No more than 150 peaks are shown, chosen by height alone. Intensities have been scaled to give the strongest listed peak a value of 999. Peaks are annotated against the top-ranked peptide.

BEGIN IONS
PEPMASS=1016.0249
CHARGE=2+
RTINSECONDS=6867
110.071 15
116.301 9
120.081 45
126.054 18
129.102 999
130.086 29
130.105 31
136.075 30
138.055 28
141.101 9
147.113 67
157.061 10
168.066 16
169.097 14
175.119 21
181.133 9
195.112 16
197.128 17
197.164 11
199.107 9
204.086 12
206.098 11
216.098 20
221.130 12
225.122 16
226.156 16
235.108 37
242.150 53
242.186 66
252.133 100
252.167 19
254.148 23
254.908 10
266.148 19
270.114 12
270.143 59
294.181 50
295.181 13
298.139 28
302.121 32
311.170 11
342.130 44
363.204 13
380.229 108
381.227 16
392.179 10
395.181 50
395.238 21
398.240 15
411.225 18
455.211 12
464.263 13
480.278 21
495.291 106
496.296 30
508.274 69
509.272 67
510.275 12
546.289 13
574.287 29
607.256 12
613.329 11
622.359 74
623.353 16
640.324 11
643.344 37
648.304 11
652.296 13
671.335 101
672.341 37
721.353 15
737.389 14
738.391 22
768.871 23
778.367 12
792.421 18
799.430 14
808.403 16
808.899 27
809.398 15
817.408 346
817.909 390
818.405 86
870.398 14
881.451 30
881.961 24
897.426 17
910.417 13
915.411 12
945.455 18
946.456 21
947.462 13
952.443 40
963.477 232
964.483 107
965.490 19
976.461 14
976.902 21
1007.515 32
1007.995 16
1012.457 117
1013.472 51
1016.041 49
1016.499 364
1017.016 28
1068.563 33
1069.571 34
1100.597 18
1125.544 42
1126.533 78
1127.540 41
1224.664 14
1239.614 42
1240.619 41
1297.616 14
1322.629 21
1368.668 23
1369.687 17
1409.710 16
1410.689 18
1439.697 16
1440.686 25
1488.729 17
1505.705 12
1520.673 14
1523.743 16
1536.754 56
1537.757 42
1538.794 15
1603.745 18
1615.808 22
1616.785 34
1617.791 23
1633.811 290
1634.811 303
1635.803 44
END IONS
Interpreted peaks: y1 +K = 147.113; y2 +F = 294.181; y5 +INT = 622.359; y6 +D = 737.389; y8 +PE = 963.477; y9 +Y = 1126.533; y10 +L = 1239.614; y11 +E = 1368.668; y12 +A = 1439.697; y13 +P = 1536.754; y13^2 = 768.871; y14 +P = 1633.811; y14^2 = 817.408; y15^2 +K = 881.451; b1 +[Formyl]-Q = 157.061; b2 +L = 270.143; b3 +K = 398.240; b4 +P = 495.291; b7 +PAE = 792.421; b9 +LY = 1068.563; b12 +PED = 1409.710; y1-H2O = 129.102; y1-NH3 = 130.086; y8-H2O = 945.455; y8-NH3 = 946.456; y14-H2O = 1615.808; y14-NH3 = 1616.785; y14-H2O^2 = 808.403; y14-NH3^2 = 808.899; b2-H2O = 252.133; b3-H2O = 380.229; a2 = 242.150; precursor-NH3^2 = 1007.515; int. PA-CO = 141.101; int. PA = 169.097; int. PP = 195.112; int. NT = 216.098; int. KP = 226.156; int. LK = 242.186; int. PPA = 266.148; int. PAE = 298.139; int. PED = 342.130; int. PAEL = 411.225; int. PEDI = 455.211; int. PPAEL = 508.274; int. PAELY = 574.287; int. PPAELY = 671.335; immonium F = 120.081; immonium Y = 136.075; y1-H2O isotope = 130.105; b4 isotope = 496.296; int. PPAELY isotope = 672.341; y14-NH3^2 isotope = 809.398; y14^2 isotope = 817.909; y14^2 2nd isotope = 818.405; y8-NH3 isotope = 947.462; y8 isotope = 964.483; y8 2nd isotope = 965.490; b9 isotope = 1069.571; y9 isotope = 1127.540; y10 isotope = 1240.619; y13 isotope = 1537.757; y14-NH3 isotope = 1617.791; y14 isotope = 1634.811; y14 2nd isotope = 1635.803
Candidates:
- [Formyl]-QLKPPAELYPEDINTFK [90%]
Modified residues: formylation on the N-terminus
Calculated monoisotopic mass: 2030.0361 Da
Precursor error: -0.4 ppm
Intensity explained: 73%
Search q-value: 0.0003
Protein match: MICOS complex subunit Mic60 (Immt, Q8CAQ8)
Residues: 672-688
Organism: Mus musculus
Stretches of unproven order: P10-E11, I13-T15

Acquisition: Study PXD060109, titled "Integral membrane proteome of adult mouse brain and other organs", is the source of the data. The material is from Mus musculus. Recorded for this sample: genotype: wild type; material: heart; extract: integral membrane fraction (carbonate-extracted); time: adult. Digestion enzyme: trypsin.